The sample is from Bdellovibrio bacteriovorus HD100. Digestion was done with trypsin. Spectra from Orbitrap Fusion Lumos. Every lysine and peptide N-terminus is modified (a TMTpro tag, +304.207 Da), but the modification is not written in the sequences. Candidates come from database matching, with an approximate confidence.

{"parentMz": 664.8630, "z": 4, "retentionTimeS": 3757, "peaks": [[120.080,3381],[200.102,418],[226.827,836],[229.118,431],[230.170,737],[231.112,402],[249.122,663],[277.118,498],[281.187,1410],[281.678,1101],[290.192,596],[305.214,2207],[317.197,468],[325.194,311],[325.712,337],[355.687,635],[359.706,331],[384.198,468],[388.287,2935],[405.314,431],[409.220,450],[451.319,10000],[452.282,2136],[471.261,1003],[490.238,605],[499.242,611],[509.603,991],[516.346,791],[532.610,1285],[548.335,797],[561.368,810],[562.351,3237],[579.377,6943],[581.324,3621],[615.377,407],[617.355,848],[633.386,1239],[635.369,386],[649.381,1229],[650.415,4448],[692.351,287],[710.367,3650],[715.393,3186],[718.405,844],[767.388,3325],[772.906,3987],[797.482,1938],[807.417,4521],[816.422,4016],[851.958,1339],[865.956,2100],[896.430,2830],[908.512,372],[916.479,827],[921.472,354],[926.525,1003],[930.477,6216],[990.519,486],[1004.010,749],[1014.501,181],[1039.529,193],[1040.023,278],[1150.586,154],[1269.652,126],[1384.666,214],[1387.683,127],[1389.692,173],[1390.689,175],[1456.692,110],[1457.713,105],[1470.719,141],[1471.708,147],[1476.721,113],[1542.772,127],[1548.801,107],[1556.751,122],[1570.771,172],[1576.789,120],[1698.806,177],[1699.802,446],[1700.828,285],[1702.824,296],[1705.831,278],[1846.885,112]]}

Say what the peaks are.
451.319 = y1 +K; 579.377 = y2 +Q; 290.192 = y2^2; 650.415 = y3 +A; 325.712 = y3^2; 797.482 = y4 +F; 926.525 = y5 +E; 452.282 = b1 +F; 581.324 = b2 +E; 710.367 = b3 +E; 767.388 = b4 +G; 896.430 = b5 +E; 715.393 = b7^2 +TK; 772.906 = b8^2 +D; 816.422 = b9^2 +S; 865.956 = b10^2 +V; 930.477 = b11^2 +E; 1004.010 = b12^2 +F; 1039.529 = b13^2 +A; 561.368 = y2-H2O; 562.351 = y2-NH3; 281.678 = y2-NH3^2; 633.386 = y3-NH3; 317.197 = y3-NH3^2; 908.512 = y5-H2O; 692.351 = b3-H2O; 807.417 = b9-H2O^2; 921.472 = b11-H2O^2; 200.102 = internal-AQ; 229.118 = internal-VE; 249.122 = internal-EF-CO; 277.118 = internal-EF; 548.335 = internal-KD; 617.355 = internal-KDS-H2O; 635.369 = internal-KDS; 649.381 = internal-TKD; 120.080 = immonium F; 305.214 = intact tag; 1040.023 = b13^2 13C

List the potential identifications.
FEEGETKDSVEFAQK - 0.99